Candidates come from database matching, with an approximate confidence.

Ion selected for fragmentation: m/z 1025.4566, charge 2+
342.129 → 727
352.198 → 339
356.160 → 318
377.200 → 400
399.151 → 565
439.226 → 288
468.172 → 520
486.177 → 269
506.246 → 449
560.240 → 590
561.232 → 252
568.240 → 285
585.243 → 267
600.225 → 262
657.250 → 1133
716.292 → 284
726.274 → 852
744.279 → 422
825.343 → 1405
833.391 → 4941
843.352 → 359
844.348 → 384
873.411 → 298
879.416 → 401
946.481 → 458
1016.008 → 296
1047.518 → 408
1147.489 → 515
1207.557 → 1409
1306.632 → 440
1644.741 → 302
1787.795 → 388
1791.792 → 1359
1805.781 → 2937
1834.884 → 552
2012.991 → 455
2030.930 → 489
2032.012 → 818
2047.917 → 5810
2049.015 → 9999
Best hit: (pyro)-QFPEDGSVC(cam)TLPTEETEK - near certain, 99%
Modified residues: cyclisation to pyroglutamate on the N-terminus and carbamidomethylation on C9; Theoretical neutral mass: 2048.8885 Da; Error: +5.0 ppm; Intensity explained: 40%; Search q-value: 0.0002; Source protein: Spondin-1 (SPON1, Q9HCB6); Residues: 530-547; Order not fixed by the main ion series: Q1-F2, E4-D5, P12-E14, T16-K18
Assignments:
342.129 → 727 [int PED]
352.198 → 339 [?]
356.160 → 318 [b(3)]
377.200 → 400 [y(3)]
399.151 → 565 [int PEDG]
439.226 → 288 [?]
468.172 → 520 [b(4)-17]
486.177 → 269 [?]
506.246 → 449 [y(4)]
560.240 → 590 [?]
561.232 → 252 [?]
568.240 → 285 [?]
585.243 → 267 [?]
600.225 → 262 [b(5)]
657.250 → 1133 [b(6)]
716.292 → 284 [a(7)]
726.274 → 852 [b(7)-18]
744.279 → 422 [b(7)]
825.343 → 1405 [b(8)-18]
833.391 → 4941 [y(7)]
843.352 → 359 [b(8)]
844.348 → 384 [b(8) iso1]
873.411 → 298 [?]
879.416 → 401 [?]
946.481 → 458 [y(8)]
1016.008 → 296 [?]
1047.518 → 408 [y(9)]
1147.489 → 515 [?]
1207.557 → 1409 [y(10)]
1306.632 → 440 [y(11)]
1644.741 → 302 [?]
1787.795 → 388 [?]
1791.792 → 1359 [y(16)]
1805.781 → 2937 [?]
1834.884 → 552 [?]
2012.991 → 455 [?]
2030.930 → 489 [?]
2032.012 → 818 [?]
2047.917 → 5810 [?]
2049.015 → 9999 [?]

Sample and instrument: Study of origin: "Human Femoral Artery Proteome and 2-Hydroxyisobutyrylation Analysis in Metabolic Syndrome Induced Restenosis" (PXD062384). Source organism: Homo sapiens. enzyme=trypsin. The instrument used was timsTOF Pro. Fragments with a clear isotope pattern were recalculated as singly charged ions.